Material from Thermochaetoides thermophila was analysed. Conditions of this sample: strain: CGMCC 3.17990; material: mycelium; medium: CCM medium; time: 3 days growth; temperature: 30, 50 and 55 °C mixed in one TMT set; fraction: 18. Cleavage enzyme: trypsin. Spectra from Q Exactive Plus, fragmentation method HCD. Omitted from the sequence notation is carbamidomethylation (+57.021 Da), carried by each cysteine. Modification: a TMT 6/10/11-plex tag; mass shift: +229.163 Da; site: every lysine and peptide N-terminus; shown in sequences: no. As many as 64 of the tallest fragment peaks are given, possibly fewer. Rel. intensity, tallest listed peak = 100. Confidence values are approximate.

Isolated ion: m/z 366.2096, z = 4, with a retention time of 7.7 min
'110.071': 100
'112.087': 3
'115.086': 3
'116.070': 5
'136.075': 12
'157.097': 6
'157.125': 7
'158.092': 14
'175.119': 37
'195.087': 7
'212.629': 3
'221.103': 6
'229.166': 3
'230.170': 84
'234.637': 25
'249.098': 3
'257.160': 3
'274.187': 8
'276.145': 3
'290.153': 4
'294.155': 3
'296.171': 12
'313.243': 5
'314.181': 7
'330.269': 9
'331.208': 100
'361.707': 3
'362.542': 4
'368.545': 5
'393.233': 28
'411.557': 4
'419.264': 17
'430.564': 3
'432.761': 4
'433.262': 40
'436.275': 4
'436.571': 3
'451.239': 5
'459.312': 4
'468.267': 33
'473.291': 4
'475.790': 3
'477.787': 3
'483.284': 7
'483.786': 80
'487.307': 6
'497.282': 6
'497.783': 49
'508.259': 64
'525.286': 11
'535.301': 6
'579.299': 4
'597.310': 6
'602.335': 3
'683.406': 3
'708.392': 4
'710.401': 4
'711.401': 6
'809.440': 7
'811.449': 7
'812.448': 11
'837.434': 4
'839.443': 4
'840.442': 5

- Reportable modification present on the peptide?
  No modifications to list.

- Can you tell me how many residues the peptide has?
  It contains 8 residues.

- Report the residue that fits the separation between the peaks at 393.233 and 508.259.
  They sit 115.026 apart, and that matches aspartate (D) (residue mass 115.027).

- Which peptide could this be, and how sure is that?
  YDKEHGVR
Confidence: almost certain

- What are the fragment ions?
  * 175.119 = y1
* 274.187 = y2
* 331.208 = y3
* 468.267 = y4
* 234.637 = y4^2
* 597.310 = y5
* 477.787 = y6^2
* 535.301 = y7^2
* 393.233 = b1
* 508.259 = b2
* 433.262 = b3^2
* 497.783 = b4^2
* 158.092 = y1-NH3
* 257.160 = y2-NH3
* 314.181 = y3-NH3
* 451.239 = y4-NH3
* 579.299 = y5-H2O
* 290.153 = y5-H2O^2
* 361.707 = precursor-H2O^4
* 157.097 = internal GV
* 195.087 = internal HG
* 294.155 = internal HGV
* 459.312 = internal KE-CO
* 473.291 = internal DK
* 487.307 = internal KE
* 602.335 = internal DKE
* 110.071 = H immonium
* 112.087 = R-NH3 immonium
* 136.075 = Y immonium
* 230.170 = cleaved tag

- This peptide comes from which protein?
  Phosphomannomutase (CTHT_0053830, G0SBJ8, Chaetomium thermophilum), residues 159 to 166.

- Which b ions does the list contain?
  b1, b2, b3 and b4.

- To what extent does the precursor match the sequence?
  The calculated m/z equals 366.2108; accordingly, the error equals -3.3 ppm.

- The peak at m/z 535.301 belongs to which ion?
  The signal at m/z 535.301 corresponds to y7^2, namely the last 7 residues (DKEHGVR), charge 2+.